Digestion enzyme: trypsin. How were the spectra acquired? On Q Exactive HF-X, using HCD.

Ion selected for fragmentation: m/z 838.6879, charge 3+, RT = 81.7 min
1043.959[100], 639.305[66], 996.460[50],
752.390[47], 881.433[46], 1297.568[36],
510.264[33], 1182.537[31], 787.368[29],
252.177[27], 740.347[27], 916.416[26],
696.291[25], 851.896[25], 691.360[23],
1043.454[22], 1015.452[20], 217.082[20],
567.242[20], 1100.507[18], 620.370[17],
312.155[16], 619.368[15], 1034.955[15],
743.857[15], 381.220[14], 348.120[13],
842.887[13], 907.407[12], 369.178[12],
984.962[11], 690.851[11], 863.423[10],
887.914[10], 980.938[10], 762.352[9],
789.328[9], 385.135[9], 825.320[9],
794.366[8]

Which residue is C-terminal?
Arginine, i.e. R.

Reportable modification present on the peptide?
Yes. On the peptide: phosphorylation on S5, a SILAC label on K11 and a heavy SILAC label on R21.

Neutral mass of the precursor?
2513.042 Da, calculated as (m/z − 1.00728) × 3.

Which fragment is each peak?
{"y2 +AR(+6.02)": 252.177, "y3 +E": 381.220, "y4 +E": 510.264, "y5 +E": 639.305, "y6 +L": 752.390, "y7 +E": 881.433, "y8 +D": 996.460, "y9 +W": 1182.537, "y10 +D": 1297.568, "y12++ +GK(+4.03)": 743.857, "y13++ +S": 787.368, "y14++ +E": 851.896, "y15++ +E": 916.416, "y16++ +E": 980.938, "b2 +ES": 217.082, "y7-H2O": 863.423, "y14-H2O++": 842.887, "y15-H2O++": 907.407, "y17-H3PO4++": 1015.452, "y18-H3PO4++": 1043.959, "y19-H3PO4++": 1100.507, "b3-H2O": 312.155, "b4-H2O": 369.178}

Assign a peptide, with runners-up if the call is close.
{"ESLGS(+79.97)EEESGK(+4.03)DWDELEEEAR(+6.02)": "high"}

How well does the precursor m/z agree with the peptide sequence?
The calculated value is m/z 838.6861, and the resulting error is +2.2 ppm.

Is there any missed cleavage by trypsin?
No missed cleavages.